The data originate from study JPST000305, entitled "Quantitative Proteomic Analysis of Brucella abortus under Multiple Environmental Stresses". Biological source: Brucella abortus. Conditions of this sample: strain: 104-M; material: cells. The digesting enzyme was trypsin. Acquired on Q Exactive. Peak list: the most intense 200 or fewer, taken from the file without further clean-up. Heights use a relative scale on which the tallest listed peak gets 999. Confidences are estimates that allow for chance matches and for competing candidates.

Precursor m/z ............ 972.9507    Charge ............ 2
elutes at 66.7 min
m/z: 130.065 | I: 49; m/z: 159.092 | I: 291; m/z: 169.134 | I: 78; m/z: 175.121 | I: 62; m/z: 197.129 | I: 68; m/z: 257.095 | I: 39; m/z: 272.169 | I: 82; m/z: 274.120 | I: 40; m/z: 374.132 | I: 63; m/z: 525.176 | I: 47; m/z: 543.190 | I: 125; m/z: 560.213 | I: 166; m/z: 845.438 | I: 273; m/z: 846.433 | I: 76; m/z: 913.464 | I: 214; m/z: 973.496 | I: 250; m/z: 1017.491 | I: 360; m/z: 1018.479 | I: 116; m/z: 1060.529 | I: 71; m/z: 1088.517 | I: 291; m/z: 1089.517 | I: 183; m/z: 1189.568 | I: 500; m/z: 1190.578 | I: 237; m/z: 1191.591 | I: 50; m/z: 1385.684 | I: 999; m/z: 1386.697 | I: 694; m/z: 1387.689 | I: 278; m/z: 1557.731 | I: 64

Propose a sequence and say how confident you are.
WSNGDPVTAGDFQFTFR, probability 99%

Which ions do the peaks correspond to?
- imm W, 159.092
- int PV-CO, 169.134
- y1, 175.121
- int PV, 197.129
- b2, 274.120
- int SNGD, 374.132
- b5-NH3, 543.190
- b5, 560.213
- y6, 845.438
- y8, 1017.491
- y9, 1088.517
- y9 13C, 1089.517
- y10, 1189.568
- y10 13C, 1190.578
- y10 13C2, 1191.591
- y12, 1385.684
- y12 13C, 1386.697
- y12 13C2, 1387.689
- y14, 1557.731

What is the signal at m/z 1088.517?
It is y9 at m/z 1088.517: the last 9 residues (AGDFQFTFR), charge 1+.